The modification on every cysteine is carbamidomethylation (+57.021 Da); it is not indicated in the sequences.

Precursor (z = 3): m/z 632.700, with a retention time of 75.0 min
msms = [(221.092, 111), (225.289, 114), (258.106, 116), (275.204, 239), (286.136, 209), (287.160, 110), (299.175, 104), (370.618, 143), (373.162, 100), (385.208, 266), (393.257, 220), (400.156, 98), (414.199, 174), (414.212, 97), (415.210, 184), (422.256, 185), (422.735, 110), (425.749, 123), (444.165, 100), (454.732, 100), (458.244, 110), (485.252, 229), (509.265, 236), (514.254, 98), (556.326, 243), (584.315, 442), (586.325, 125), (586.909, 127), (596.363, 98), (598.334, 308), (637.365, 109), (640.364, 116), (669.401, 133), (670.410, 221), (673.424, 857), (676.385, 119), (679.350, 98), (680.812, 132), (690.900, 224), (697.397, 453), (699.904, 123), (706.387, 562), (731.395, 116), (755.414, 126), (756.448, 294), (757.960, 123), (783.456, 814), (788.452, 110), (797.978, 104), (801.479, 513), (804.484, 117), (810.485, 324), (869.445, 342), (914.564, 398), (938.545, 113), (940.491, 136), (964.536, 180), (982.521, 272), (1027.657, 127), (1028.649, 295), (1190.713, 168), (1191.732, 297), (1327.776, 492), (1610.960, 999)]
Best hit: DGIVLAHYIIQGVELKK (99%)
Modifications: none
Chemical formula: C88H146N22O24
Calculated mass: 1895.0880 Da
Backbone bonds with an ion: 10 of 16
Assignments:
ion	m/z
y2	275.20
b3	286.14
b4	385.21
int. QGVE	414.20
int. HYI	414.21
int. LAHY	485.25
y6	673.42
y12-H2O(2+)	690.90
y12(2+)	699.90
b7	706.39
y13(2+)	756.45
y7	801.48
b8	869.45
y8	914.56
b9-H2O	964.54
b9	982.52
y9	1027.66
y10	1190.71
y11	1327.78
y14	1610.96

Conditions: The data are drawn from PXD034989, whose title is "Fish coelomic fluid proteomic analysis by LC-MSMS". Cleavage enzyme: trypsin. Which instrument? timsTOF Pro.